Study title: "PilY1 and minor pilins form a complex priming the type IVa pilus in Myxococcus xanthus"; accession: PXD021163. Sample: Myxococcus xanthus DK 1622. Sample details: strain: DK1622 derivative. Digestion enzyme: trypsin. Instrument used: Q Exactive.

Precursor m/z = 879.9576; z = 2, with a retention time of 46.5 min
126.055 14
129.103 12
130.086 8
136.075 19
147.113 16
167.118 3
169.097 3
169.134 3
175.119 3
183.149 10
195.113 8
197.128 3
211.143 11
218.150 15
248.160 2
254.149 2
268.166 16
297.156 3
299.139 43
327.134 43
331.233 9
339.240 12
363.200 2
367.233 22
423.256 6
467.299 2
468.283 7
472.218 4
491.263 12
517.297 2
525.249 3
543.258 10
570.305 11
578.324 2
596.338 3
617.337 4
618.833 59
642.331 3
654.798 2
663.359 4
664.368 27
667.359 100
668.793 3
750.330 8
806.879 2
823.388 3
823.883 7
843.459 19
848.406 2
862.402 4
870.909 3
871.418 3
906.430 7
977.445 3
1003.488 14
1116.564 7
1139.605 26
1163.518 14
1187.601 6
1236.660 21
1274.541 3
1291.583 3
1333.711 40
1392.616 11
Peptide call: YYVPPPAQPTQADIAK (prob. 0.99)
Mods: none
Elemental formula: C82H123N19O24
Monoisotopic mass: 1757.8988 Da
Mass error: +1.0 ppm
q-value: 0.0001
Neutral mass: 1757.901 Da
Residues whose order the peaks leave open: P6-Q8, P9-Q11, A12-D13
Labelled peaks: y(1) = 147.113, y(2) = 218.150, y(3) = 331.233, y(5) = 517.297, y(8) = 843.459, y(11) = 1139.605, y(11)++ = 570.305, y(12) = 1236.660, y(12)++ = 618.833, y(13) = 1333.711, y(13)++ = 667.359, b(2) = 327.134, y(1)-H2O = 129.103, y(1)-NH3 = 130.086, a(2) = 299.139, PP-CO internal = 167.118, PA internal = 169.097, VP-CO internal = 169.134, PP internal = 195.113, VP internal = 197.128, PAQ internal = 297.156, PPPA internal = 363.200, PPPAQ internal = 491.263, immonium Y = 136.075